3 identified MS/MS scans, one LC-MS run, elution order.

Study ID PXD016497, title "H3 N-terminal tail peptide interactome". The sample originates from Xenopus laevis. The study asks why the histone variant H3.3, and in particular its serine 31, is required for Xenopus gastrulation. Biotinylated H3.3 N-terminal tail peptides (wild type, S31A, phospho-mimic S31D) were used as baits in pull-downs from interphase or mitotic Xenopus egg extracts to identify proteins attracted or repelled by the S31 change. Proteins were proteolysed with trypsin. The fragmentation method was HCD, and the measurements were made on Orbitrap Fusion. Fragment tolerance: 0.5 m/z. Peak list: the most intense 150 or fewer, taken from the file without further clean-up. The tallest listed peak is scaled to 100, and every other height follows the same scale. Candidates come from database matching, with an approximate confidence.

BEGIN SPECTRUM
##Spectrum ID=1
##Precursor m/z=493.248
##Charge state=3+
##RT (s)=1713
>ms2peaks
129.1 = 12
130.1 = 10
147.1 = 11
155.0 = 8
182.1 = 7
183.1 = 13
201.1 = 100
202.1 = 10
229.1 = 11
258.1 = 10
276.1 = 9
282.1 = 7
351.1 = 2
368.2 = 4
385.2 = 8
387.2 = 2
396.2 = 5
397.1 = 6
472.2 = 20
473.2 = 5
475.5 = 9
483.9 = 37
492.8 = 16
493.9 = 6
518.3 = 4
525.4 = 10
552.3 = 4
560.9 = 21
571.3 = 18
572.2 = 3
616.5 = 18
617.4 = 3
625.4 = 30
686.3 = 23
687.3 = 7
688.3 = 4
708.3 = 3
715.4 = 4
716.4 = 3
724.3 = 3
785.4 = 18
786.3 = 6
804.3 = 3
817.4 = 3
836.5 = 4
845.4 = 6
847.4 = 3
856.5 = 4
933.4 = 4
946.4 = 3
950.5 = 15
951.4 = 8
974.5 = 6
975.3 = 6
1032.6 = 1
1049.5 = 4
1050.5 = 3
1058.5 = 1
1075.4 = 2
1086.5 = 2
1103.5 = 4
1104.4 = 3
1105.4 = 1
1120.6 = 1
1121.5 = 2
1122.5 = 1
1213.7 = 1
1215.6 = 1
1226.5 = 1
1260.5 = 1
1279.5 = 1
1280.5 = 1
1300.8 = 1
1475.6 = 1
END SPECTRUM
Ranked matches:
1. DLEAVNQRFEEK [confident]
Theoretical neutral mass: 1476.7209 Da; Matched intensity: 49%; Observed mass: 1476.722 Da
Peak assignments: y1 147.1 | y2 276.1 | y4 552.3 | y5 708.3 | y6 836.5 | y7 950.5 | y7^2 475.5 | y8 1049.5 | y8^2 525.4 | y9 1120.6 | y9^2 560.9 | y10^2 625.4 | b2 229.1 | y1-18 129.1 | y2-18 258.1 | y3-18 387.2 | y7-17 933.4 | y9-17 1103.5 | y10-18^2 616.5 | a2 201.1 | y7 isotope 951.4 | y8 isotope 1050.5 | y9-17 isotope 1104.4

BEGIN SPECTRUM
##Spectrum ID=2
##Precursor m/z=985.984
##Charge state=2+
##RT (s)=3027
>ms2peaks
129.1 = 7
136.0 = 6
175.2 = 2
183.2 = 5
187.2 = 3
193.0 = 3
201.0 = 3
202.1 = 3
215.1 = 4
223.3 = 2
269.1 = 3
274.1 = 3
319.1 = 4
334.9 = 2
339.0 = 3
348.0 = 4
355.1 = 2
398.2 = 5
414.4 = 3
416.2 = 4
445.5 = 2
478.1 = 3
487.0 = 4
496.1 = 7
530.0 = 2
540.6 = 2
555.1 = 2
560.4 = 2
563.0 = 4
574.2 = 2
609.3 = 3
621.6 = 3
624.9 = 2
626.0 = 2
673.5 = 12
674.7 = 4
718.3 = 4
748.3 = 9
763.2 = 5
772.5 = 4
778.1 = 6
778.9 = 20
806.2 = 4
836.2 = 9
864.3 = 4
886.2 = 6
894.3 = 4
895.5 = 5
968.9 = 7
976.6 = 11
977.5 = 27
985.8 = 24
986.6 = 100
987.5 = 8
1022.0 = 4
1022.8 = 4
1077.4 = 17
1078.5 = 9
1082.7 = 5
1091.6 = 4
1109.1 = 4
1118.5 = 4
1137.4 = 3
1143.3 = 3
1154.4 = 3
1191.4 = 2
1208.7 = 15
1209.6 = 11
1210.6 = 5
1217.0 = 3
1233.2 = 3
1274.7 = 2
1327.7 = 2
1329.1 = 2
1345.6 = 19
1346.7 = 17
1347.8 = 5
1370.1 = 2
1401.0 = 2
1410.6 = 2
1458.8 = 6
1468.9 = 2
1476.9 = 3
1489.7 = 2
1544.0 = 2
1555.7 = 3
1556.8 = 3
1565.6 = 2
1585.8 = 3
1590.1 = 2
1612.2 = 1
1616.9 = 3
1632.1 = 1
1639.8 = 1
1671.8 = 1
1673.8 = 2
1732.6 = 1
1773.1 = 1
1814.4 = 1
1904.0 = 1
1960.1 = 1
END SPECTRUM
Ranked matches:
1. EATNPIHMTLDTSLQGSR [confident]
Theoretical neutral mass: 1969.9527 Da; Matched intensity: 33%; Observed mass: 1969.953 Da
Peak assignments: y1 175.2 | y3 319.1 | y5 560.4 | y7 748.3 | y9 976.6 | y10 1077.4 | y11 1208.7 | y12 1345.6 | y12^2 673.5 | y13 1458.8 | y14 1555.7 | y16^2 886.2 | b2 201.0 | b4 416.2 | b7 763.2 | b8 894.3 | y12-18 1327.7 | b2-18 183.2 | b4-18 398.2 | b5-17 496.1 | b6-17 609.3 | b10-17 1091.6 | a3 274.1 | y10 isotope 1078.5 | y11 isotope 1209.6 | y12 isotope 1346.7 | y14 isotope 1556.8

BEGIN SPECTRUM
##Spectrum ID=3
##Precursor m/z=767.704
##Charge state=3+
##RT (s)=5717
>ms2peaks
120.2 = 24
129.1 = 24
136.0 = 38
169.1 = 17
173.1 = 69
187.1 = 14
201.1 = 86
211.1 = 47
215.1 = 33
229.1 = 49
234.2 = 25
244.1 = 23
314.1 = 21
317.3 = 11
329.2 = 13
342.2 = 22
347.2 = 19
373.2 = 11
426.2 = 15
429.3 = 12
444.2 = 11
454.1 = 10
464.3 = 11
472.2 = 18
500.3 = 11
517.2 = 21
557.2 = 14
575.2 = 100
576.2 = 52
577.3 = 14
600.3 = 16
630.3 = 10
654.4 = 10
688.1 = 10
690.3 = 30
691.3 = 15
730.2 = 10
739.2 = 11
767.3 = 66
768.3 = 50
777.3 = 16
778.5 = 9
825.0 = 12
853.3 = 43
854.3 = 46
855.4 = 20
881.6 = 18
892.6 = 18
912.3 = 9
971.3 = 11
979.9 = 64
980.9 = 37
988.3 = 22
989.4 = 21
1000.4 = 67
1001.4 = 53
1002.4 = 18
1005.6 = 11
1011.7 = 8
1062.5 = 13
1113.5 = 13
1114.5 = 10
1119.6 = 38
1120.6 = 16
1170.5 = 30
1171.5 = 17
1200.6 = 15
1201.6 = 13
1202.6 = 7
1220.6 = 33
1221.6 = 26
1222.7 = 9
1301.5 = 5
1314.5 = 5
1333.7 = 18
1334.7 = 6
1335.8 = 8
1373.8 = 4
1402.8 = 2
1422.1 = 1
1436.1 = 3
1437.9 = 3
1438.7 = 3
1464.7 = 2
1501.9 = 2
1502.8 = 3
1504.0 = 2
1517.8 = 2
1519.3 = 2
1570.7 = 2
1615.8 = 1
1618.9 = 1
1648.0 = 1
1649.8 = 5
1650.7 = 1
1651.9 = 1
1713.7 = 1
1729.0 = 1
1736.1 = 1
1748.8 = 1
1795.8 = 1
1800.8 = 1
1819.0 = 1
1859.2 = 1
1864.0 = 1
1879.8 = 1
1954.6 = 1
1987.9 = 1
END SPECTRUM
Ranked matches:
1. VDSGIQEGSDISIFYDPMISK [confident]
Theoretical neutral mass: 2300.0882 Da; Matched intensity: 36%; Protein's organism: Xenopus laevis; Observed mass: 2300.090 Da
Peak assignments: y2 234.2 | y3 347.2 | y5 575.2 | y6 690.3 | y7 853.3 | y8 1000.4 | y9 1113.5 | y10 1200.6 | b2 215.1 | b5 472.2 | b6 600.3 | b10 988.3 | b13 1301.5 | b17^2 912.3 | y1-18 129.1 | y3-18 329.2 | b5-18 454.1 | b12-18 1170.5 | a2 187.1 | a5 444.2 | y5-18 or y9^2 557.2 | imm Y 136.0 | y6 isotope 691.3 | y8 isotope 1001.4 | y9 isotope 1114.5 | b12-18 isotope 1171.5 | y10 isotope 1201.6